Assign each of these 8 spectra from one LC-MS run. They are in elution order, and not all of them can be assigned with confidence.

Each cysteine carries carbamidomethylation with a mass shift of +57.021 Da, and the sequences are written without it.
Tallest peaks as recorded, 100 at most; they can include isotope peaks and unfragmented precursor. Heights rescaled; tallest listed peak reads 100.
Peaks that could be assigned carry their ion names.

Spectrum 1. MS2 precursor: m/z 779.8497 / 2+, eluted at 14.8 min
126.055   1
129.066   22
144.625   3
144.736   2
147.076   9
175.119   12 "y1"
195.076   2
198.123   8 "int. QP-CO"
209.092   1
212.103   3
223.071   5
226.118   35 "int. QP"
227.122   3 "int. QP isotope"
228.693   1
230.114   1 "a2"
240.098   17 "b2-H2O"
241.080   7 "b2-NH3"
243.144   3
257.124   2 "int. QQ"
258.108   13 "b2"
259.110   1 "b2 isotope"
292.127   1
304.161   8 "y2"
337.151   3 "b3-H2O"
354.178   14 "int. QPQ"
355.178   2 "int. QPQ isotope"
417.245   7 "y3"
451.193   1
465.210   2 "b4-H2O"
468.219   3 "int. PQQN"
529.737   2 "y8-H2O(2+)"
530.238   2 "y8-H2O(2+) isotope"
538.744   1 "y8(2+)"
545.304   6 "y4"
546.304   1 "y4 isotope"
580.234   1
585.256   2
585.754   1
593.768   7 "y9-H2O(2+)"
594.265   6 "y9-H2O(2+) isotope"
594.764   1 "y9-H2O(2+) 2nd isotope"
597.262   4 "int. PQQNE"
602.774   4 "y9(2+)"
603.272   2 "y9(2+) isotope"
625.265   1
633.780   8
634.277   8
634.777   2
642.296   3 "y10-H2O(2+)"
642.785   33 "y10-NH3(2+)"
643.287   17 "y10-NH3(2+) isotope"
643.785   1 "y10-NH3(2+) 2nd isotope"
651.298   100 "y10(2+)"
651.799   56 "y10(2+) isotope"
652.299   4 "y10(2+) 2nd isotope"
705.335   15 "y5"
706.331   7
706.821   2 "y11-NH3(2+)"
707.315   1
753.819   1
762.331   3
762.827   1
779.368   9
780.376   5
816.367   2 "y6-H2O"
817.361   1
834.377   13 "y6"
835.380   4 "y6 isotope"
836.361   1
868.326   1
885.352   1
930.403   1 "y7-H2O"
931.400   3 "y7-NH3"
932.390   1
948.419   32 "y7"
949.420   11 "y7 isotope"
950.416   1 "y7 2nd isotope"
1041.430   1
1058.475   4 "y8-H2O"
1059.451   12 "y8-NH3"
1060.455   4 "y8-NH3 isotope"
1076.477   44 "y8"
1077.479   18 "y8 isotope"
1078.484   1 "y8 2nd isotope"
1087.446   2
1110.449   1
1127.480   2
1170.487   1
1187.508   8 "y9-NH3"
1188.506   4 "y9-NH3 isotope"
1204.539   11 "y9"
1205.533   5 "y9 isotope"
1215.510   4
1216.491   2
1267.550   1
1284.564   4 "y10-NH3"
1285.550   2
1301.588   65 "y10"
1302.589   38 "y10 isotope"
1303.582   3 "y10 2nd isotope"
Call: EQPQQNECQLER
Chance of being right: 99%
Molecular formula: C61H99N21O25S | Matched intensity: 84% | Bond coverage: 10 of 11 | Order not shown by the fragments: E1-Q2

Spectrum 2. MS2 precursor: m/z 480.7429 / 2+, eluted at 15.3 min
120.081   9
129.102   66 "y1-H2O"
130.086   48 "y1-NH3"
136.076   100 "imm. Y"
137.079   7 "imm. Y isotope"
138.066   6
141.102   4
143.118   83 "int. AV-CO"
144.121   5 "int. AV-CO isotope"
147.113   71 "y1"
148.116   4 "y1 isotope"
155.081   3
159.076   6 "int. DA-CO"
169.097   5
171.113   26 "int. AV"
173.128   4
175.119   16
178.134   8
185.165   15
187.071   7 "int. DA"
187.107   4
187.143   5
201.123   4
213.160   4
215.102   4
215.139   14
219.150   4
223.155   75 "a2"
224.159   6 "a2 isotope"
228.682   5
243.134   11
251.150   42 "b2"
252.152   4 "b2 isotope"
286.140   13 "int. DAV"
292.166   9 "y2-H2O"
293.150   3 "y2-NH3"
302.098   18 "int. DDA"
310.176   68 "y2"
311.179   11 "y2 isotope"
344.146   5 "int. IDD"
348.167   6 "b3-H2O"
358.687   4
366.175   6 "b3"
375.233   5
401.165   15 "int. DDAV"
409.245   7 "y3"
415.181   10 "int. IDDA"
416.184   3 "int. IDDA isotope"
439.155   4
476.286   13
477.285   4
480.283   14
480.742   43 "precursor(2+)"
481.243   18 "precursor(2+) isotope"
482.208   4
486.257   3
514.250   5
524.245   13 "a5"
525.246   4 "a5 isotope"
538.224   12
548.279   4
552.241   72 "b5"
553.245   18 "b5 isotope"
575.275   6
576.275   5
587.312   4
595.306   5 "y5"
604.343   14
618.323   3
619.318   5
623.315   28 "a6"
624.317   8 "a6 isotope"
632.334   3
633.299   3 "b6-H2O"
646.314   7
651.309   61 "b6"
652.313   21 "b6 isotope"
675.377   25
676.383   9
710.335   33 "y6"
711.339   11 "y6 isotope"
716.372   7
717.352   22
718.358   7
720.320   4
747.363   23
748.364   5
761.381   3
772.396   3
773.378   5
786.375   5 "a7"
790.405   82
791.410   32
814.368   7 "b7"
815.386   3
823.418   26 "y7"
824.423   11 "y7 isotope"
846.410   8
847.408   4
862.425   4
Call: HIDDAVYK
Chance of being right: 99%
Molecular formula: C43H65N11O14 | Matched intensity: 69% | Bond coverage: 6 of 7 | Order not shown by the fragments: D4-A5

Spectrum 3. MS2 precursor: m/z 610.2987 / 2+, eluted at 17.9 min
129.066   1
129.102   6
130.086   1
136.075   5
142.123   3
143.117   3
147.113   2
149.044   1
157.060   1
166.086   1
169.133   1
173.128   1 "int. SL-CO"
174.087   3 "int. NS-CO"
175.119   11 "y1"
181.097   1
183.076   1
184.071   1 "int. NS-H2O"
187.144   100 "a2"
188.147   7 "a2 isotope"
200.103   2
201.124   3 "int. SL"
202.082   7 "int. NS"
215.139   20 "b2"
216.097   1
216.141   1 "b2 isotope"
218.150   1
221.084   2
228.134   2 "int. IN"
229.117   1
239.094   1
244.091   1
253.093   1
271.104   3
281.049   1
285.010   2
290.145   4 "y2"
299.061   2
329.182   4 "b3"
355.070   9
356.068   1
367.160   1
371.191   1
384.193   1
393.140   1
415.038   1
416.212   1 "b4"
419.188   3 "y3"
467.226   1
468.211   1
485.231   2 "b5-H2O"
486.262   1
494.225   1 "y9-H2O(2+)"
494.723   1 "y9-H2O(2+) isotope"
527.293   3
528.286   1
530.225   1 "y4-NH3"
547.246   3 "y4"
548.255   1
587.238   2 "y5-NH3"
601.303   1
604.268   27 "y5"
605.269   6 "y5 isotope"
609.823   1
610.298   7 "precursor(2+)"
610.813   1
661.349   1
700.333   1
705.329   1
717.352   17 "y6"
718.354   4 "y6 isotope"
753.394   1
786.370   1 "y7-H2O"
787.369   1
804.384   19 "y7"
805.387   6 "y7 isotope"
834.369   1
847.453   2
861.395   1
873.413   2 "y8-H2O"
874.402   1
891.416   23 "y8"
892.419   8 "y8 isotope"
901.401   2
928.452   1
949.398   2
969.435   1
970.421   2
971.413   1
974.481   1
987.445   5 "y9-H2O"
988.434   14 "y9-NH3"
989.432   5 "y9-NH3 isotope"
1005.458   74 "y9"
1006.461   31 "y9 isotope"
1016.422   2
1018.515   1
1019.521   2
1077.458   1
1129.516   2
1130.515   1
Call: TINSSLGQEDR
Chance of being right: 99%
Molecular formula: C48H82N16O21 | Matched intensity: 81% | Bond coverage: 9 of 10 | Order not shown by the fragments: T1-I2

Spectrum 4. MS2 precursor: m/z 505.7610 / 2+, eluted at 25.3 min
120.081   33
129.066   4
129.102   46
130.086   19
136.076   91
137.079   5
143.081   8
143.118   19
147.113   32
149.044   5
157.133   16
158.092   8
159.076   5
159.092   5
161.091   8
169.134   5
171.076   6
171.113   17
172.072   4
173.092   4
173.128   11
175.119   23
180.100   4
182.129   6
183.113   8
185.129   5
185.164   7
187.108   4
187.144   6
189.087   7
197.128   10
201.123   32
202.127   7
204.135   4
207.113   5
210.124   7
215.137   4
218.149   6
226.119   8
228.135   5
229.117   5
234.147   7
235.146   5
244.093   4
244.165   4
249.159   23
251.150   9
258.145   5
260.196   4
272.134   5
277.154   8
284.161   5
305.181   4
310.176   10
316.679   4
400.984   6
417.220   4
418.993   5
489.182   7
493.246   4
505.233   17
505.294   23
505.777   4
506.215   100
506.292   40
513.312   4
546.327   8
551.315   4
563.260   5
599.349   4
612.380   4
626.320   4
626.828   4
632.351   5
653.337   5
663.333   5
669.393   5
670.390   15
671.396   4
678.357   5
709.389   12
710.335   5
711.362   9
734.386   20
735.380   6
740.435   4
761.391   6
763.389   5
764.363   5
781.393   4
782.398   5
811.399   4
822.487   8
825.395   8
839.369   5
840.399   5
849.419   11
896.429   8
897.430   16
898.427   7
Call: none found

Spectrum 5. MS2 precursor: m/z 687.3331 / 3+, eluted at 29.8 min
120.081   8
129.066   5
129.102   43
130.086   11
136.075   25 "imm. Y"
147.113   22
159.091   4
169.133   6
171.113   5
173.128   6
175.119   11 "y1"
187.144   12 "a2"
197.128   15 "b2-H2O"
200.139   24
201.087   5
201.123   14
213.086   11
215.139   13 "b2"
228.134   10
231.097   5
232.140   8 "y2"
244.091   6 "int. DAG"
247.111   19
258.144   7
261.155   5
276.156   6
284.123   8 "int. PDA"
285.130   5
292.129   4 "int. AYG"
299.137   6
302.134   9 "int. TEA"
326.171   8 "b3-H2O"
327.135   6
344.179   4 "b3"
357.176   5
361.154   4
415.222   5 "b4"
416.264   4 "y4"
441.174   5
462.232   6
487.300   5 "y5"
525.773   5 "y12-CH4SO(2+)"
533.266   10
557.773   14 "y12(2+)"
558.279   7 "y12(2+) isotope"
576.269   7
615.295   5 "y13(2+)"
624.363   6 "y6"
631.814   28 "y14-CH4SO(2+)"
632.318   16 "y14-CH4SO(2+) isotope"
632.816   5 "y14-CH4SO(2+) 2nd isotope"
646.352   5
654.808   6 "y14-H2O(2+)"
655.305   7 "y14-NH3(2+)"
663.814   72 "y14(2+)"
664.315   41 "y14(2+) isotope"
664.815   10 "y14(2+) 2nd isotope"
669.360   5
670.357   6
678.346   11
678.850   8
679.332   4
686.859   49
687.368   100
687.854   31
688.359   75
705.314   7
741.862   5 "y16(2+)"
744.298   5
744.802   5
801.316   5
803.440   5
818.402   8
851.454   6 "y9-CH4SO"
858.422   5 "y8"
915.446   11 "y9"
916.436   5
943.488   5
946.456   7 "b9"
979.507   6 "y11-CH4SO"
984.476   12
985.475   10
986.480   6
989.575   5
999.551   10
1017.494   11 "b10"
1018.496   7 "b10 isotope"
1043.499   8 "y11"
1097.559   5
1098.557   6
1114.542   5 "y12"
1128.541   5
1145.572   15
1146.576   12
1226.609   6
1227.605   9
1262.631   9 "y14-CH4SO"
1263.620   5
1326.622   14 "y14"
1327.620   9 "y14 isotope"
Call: LTEAYGVPDAGAGSM[Oxidation]HAALGR
Chance of being right: 99%
Molecular formula: C87H138N26O30S | Matched intensity: 39% | Bond coverage: 15 of 20 | Order not shown by the fragments: L1-T2, G6-V7, G11-A12, S14-M15, A18-L19

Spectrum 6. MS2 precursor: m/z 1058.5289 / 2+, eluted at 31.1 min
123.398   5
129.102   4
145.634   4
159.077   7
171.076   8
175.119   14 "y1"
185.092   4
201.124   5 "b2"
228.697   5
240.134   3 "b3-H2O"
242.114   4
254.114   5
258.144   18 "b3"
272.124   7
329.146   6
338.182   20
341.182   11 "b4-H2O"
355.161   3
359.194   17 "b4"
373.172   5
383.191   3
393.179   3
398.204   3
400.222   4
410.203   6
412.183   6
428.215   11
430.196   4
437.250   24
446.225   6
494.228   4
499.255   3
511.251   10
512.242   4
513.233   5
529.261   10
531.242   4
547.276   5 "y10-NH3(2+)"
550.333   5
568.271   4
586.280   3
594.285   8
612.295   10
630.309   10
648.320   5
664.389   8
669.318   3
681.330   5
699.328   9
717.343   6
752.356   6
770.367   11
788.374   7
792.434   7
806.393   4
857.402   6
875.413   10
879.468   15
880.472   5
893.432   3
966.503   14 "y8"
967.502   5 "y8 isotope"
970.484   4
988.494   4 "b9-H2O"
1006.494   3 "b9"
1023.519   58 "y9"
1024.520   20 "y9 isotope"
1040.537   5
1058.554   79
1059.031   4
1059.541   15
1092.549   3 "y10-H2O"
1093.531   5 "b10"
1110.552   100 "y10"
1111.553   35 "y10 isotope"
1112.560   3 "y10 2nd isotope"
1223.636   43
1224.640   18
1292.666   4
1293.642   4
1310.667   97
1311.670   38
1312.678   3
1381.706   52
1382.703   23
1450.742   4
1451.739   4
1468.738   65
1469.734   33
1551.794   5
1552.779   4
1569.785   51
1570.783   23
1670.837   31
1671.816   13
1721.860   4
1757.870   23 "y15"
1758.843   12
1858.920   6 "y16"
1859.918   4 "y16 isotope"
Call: LSGTCVFLQSGASWPRGHR
Chance of being right: 75%
Close rivals: other 25%

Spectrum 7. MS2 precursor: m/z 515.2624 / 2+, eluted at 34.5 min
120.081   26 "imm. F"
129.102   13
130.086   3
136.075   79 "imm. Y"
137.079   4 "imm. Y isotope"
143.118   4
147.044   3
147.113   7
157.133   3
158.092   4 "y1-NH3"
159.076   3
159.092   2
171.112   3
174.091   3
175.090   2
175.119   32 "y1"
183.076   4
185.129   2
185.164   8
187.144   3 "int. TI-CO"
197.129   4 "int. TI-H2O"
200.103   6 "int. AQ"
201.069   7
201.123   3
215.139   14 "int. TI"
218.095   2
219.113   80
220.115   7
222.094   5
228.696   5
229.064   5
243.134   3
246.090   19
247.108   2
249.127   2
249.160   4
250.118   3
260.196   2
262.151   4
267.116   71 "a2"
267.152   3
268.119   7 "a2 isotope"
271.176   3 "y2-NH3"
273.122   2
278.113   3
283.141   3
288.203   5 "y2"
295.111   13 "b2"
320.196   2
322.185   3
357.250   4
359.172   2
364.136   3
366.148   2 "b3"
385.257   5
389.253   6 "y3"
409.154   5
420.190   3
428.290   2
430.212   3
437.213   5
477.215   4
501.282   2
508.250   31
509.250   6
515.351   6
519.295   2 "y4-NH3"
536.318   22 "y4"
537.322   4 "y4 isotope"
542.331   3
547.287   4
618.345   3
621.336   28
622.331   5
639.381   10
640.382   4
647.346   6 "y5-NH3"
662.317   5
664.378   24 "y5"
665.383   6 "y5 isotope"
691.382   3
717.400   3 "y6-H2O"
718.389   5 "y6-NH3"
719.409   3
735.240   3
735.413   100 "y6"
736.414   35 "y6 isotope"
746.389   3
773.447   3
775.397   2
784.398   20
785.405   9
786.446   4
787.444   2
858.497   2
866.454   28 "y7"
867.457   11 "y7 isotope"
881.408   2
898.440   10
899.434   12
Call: YMAQFTIR
Chance of being right: 99%
Molecular formula: C47H72N12O12S | Matched intensity: 54% | Bond coverage: 7 of 7 | Order not shown by the fragments: none

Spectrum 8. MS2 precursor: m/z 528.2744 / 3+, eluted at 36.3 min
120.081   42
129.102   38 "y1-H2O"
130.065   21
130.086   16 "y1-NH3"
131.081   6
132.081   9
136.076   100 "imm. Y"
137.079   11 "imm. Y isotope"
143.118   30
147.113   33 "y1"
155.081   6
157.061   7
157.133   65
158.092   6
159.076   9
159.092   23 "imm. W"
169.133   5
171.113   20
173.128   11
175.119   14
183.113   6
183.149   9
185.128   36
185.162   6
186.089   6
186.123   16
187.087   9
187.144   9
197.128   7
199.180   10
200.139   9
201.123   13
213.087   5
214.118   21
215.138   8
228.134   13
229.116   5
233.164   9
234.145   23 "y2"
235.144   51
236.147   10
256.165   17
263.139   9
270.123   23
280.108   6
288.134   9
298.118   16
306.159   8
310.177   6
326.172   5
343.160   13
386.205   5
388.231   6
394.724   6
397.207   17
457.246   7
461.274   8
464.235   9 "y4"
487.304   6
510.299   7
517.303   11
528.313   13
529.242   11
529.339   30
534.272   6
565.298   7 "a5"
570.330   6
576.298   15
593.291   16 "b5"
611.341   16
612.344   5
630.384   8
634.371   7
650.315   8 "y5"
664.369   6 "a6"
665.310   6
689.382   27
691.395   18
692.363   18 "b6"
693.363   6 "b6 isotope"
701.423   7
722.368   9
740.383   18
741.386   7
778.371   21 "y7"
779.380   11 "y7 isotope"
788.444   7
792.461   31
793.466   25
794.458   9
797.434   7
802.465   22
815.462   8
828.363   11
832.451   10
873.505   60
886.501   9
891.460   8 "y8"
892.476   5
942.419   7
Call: KYSDVVLGAWTESK
Chance of being right: 90%
Molecular formula: C72H111N17O23 | Matched intensity: 24% | Bond coverage: 7 of 13 | Order not shown by the fragments: K1-V5, G8-A9, T11-E12

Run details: Proteolysis: trypsin. Instrument used: Q Exactive HF. Fragmentation used: HCD.